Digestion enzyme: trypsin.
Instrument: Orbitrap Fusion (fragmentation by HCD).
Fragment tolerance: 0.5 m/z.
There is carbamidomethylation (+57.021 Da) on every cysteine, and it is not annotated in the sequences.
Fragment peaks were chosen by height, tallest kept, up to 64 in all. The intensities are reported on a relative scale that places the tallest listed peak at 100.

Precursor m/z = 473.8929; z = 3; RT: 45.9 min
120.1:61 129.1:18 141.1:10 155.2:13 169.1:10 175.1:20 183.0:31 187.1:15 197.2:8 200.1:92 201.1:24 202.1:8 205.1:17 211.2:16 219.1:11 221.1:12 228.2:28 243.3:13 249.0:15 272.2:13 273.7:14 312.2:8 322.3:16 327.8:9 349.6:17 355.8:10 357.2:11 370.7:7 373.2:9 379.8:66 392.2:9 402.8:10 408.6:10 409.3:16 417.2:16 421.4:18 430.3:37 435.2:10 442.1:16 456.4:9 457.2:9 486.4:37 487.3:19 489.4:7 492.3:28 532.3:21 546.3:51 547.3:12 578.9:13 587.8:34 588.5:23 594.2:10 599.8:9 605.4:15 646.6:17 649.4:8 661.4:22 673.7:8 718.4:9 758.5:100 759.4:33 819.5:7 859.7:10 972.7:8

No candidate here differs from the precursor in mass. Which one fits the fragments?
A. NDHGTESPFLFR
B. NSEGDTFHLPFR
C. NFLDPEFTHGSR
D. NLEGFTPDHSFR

Candidate D. Series b and y, matched ions: 5 for A, 5 for B, 5 for C and 14 for D.

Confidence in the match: 0.99
Annotation: 175.1 -> y1, 322.3 -> y2, 409.3 -> y3, 205.1 -> y3^2, 546.3 -> y4, 273.7 -> y4^2, 661.4 -> y5, 758.5 -> y6, 379.8 -> y6^2, 430.3 -> y7^2, 532.3 -> y9^2, 228.2 -> b2, 357.2 -> b3, 370.7 -> y6-18^2, 587.8 -> y10-18^2, 211.2 -> b2-17, 200.1 -> a2, 120.1 -> Imm-F, 547.3 -> y4+i